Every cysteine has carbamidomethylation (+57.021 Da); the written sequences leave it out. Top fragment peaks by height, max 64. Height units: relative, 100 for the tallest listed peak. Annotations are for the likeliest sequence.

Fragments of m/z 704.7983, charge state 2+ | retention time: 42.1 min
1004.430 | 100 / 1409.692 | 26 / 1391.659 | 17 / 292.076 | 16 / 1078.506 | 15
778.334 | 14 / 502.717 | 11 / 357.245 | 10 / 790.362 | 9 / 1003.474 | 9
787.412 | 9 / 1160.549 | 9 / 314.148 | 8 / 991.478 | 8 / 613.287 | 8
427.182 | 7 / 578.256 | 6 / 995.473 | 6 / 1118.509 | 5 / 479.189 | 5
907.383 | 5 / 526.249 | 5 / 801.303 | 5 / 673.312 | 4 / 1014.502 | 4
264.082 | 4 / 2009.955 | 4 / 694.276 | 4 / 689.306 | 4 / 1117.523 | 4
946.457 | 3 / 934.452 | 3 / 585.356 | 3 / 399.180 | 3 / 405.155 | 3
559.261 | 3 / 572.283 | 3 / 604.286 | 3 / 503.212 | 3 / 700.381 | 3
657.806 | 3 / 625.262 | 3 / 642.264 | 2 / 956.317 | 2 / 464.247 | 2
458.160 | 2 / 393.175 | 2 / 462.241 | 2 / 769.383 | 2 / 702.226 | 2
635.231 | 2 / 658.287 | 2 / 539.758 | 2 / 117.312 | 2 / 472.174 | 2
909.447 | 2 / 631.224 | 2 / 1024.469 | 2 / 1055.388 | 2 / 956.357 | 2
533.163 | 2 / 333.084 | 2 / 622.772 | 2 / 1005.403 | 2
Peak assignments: 479.189 [y4+]; 578.256 [y5+]; 778.334 [y7+]; 907.383 [y8+]; 1004.430 [y9+]; 502.717 [y9++]; 1117.523 [y10+]; 559.261 [y10++]; 292.076 [b2+]; 405.155 [b3+]; 264.082 [a2+]; 333.084 [int. CDG]; 427.182 [int. PEAE]; 526.249 [int. PEAEV]
Proposed peptides:
- MCIPEAEVCDGK (near certain)
Mods: only the fixed ones; Calculated monoisotopic mass: 1407.5833 Da; Precursor mass error: -0.9 ppm; Cleavages seen: 6 of 11; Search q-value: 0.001; Observed mass: 1407.582 Da

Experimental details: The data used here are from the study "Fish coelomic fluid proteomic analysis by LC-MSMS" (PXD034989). Protease: trypsin. The instrument was timsTOF Pro.